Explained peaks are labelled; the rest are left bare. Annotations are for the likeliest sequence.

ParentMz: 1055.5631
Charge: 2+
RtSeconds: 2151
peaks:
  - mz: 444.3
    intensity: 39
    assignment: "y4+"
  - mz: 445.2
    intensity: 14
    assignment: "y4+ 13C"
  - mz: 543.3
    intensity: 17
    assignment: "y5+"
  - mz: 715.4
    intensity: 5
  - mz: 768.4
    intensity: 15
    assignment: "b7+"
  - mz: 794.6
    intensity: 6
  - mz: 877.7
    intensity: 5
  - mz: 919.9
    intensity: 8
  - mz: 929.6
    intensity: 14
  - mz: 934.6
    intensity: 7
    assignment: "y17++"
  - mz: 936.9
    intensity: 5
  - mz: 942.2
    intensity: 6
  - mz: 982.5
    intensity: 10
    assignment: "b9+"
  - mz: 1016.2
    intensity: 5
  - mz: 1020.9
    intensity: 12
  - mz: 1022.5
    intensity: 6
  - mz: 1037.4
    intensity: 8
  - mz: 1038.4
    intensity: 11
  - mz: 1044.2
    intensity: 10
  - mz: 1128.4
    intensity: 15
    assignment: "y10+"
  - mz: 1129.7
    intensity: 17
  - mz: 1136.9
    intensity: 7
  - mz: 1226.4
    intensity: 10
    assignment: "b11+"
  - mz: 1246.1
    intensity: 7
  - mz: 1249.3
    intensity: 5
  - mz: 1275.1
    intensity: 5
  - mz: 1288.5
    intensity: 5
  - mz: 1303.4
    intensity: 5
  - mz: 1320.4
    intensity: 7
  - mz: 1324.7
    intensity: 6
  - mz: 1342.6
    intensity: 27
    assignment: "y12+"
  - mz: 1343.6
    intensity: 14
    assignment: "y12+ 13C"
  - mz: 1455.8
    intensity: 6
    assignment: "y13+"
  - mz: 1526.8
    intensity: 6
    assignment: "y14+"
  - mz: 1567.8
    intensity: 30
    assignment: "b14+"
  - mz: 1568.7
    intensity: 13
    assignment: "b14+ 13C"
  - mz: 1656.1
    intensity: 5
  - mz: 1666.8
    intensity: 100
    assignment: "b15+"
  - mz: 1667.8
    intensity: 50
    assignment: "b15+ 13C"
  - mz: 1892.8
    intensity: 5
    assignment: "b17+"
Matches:
1. EIIVEAIN(deam)VDEDLIVPEAK - 95%
Mods: deamidation on N8 | Calculated mass: 2109.1093 Da | Precursor error: +1.1 ppm | Matched intensity: 69% | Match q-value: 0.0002 | Observed mass: 2109.112 Da | Stretches of unproven order: E1-I2, I3-E5, N8-V9, D10-E11, D12-I14, P16-E17, A18-K19

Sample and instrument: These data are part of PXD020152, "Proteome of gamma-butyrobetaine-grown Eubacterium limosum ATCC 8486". The sample under study is from Eubacterium limosum. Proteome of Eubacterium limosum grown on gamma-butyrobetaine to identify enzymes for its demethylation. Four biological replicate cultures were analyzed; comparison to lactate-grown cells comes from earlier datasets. Sample conditions: strain: ATCC 8486; genome: CP019962.1; material: cells; treatment: gamma-butyrobetaine as growth substrate; dose: 50 mM; medium: defined anaerobic low salt medium. The digest was prepared with trypsin. Data were collected on Orbitrap Fusion. Fragments were measured at unit resolution, so match them within 0.5 m/z.